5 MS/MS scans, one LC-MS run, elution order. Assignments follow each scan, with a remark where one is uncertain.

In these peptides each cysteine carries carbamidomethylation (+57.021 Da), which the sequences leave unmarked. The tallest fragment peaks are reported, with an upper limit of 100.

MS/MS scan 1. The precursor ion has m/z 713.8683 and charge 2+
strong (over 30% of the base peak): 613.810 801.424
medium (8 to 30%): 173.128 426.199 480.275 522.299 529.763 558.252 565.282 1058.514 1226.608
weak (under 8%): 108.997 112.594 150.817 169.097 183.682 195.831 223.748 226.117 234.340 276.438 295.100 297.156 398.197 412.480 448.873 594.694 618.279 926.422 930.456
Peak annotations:
mz,ion
169.097,int PA
173.128,a2
226.117,int PAG
297.156,int PAGA
426.199,int PAGAE
529.763,y11(2+)
565.282,y12(2+)
613.810,y13(2+)
801.424,y8
930.456,y9
1058.514,y11
1226.608,y13
Likeliest peptide: SIPAGAEPGEKGSAR
Estimated probability: 0.90

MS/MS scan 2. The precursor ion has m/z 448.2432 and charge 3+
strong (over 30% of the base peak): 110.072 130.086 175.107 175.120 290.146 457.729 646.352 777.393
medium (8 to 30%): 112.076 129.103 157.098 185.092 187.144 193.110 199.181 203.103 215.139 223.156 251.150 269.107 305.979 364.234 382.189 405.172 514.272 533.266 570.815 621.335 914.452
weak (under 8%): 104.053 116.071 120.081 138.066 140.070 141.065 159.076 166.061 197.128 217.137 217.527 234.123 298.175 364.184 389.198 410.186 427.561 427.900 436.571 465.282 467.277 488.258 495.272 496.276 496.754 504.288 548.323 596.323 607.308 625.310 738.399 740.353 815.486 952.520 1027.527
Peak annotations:
mz,ion
104.053,imm M
110.072,imm H
175.107,a2
175.120,y1
185.092,b2-18
187.144,int TL-28
197.128,int TL-18
203.103,b2
215.139,int TL
223.156,int LH-28
251.150,int LH
269.107,int HM
290.146,y2
298.175,b3-18
364.234,int LLH
382.189,int LHM
389.198,y6(2+)
405.172,y3
457.729,y7(2+)
465.282,int TLLH
495.272,int LLHM
514.272,y8(2+)
533.266,y4
548.323,b5-18
570.815,y9(2+)
621.335,y10(2+)
646.352,y5
777.393,y6
914.452,y7
1027.527,y8
Likeliest peptide: TTLLHMLKDDR
Estimated probability: 0.99

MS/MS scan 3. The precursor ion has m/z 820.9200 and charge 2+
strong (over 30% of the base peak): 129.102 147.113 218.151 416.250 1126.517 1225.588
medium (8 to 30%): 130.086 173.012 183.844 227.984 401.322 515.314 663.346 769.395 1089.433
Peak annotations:
mz,ion
129.102,y1-18
130.086,y1-17
147.113,y1
218.151,y2
416.250,y4
515.314,y5
663.346,y12(2+)
1126.517,b10
1225.588,b11
Likeliest peptide: LSDGSAYRFEVPTAK
Estimated probability: 0.90

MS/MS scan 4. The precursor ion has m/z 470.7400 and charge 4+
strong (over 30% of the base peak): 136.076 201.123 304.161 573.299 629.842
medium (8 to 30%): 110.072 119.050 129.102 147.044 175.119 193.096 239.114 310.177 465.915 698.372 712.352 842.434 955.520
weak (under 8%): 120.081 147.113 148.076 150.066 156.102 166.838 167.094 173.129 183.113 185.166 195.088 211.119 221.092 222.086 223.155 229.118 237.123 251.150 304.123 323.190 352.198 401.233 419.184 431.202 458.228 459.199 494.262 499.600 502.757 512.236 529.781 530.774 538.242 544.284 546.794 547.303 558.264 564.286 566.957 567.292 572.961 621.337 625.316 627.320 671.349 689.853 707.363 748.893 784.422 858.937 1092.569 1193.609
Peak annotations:
mz,ion
110.072,imm H
136.076,imm Y
173.129,int LS-28
175.119,y1
183.113,int LS-18
193.096,a2
201.123,int LS
211.119,int TH-28
221.092,b2
223.155,int HL-28
239.114,int TH
251.150,int HL
304.161,y2
352.198,int THL
401.233,y6(2+)
419.184,y3
459.199,int GYTH
465.915,y12(3+)
494.262,y8(2+)
499.600,y13(3+)
529.781,y9(2+)
558.264,y4-17
572.961,y15(3+)
573.299,y10(2+)
629.842,y11(2+)
671.349,y5-17
689.853,y12-17(2+)
698.372,y12(2+)
748.893,y13(2+)
784.422,y6-17
858.937,y15(2+)
Likeliest peptide: YGYTHLSAGELLRDER
Estimated probability: 0.99

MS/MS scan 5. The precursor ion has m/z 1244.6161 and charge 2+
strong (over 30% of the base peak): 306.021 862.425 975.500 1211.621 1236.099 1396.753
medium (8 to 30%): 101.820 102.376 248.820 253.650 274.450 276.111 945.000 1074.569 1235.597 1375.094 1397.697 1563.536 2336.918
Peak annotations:
mz,ion
862.425,y8
975.500,y9
1074.569,y10
1211.621,y11
1235.597,prec-18(2+)
1236.099,prec-17(2+)
1396.753,y13
Likeliest peptide: EFTESQLQEGKHVIGLQMGSNR
Estimated probability: 0.60
Other contenders: anything else 0.40

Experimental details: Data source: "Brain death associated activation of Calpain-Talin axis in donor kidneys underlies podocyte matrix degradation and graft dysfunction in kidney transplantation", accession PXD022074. Organism: Homo sapiens. The study asks whether proteolytic degradation of podocyte cytoskeletal proteins in kidneys donated after brain death relates to post-transplant graft dysfunction. Pooled donor kidney biopsies from suboptimal and good outcome groups were separated by SDS-PAGE, and gel lanes were cut into slices for protein topography and migration analysis (PROTOMAP). Each pool was run in two aliquot lanes. Biopsies homogenised in RIPA with inhibitors; pools of five per outcome separated by SDS-PAGE, lanes cut into horizontal slices, in-gel reduction, alkylation and trypsin digestion; nano-UHPLC-MS/MS on Q Exactive HF, label-free. Protein digestion was performed with trypsin. Acquisition was done on Q Exactive HF.